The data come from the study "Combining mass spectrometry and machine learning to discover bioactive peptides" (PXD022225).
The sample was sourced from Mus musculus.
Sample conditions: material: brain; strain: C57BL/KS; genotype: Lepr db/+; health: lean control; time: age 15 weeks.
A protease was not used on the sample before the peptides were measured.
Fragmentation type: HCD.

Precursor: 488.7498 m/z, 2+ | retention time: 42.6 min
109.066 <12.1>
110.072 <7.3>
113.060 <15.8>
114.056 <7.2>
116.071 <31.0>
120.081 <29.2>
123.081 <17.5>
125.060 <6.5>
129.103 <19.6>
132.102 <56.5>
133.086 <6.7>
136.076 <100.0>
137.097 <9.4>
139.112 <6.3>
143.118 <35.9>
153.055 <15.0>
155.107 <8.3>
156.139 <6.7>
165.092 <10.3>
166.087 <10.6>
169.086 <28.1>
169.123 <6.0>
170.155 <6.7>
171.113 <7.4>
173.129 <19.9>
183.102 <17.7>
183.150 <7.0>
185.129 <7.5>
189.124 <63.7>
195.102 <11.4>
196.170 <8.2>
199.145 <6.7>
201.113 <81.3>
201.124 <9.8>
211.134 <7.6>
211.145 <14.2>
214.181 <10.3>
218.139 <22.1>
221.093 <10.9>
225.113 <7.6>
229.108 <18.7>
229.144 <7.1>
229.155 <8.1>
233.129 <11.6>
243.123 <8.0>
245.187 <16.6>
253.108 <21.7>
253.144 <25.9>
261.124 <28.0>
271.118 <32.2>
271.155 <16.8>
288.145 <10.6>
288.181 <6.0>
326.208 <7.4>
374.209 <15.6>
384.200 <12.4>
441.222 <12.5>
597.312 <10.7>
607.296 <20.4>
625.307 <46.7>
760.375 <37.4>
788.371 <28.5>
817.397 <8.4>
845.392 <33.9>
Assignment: (+42.01)-ANRGPSYGL
Certainty: high
PTMs: acetylation on the N-terminus; Formula: C42H65N13O14; Theoretical neutral mass: 975.4774 Da; Mass error: +7.8 ppm; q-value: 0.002; Precursor neutral mass: 975.485 Da
Fragment annotation:
114.056	b_1
132.102	y_1
136.076	immonium Y
171.113	y_2-18
189.124	y_2
384.200	b_3
441.222	b_4
597.312	a_6
607.296	b_6-18
625.307	b_6
760.375	a_7
788.371	b_7
817.397	a_8
845.392	b_8